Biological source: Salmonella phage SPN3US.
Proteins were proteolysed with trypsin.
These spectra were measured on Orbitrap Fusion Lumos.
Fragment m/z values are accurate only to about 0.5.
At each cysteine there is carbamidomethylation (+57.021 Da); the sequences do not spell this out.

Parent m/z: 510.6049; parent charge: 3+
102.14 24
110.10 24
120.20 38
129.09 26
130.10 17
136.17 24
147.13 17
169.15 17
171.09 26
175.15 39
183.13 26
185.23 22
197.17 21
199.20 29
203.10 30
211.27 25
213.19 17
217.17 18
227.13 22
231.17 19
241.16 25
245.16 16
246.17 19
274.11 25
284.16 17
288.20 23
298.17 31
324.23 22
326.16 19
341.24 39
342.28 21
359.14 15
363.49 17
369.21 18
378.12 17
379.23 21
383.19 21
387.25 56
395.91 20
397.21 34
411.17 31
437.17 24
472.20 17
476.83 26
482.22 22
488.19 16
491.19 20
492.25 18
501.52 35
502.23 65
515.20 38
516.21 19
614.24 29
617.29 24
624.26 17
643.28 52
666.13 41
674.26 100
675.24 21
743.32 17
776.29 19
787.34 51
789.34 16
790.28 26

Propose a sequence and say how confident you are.
#1 CLLQVELGDDVLR [confident]

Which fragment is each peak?
175.15 = y(1), 274.11 = b(2), 288.20 = y(2), 359.14 = a(3), 369.21 = y(3)-H2O or b(3)-H2O, 387.25 = y(3), 502.23 = y(4), 515.20 = b(4), 614.24 = b(5), 617.29 = y(5), 674.26 = y(6), 675.24 = y(6) isotope, 743.32 = b(6), 787.34 = y(7)

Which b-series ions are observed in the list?
b2, b4, b5 and b6.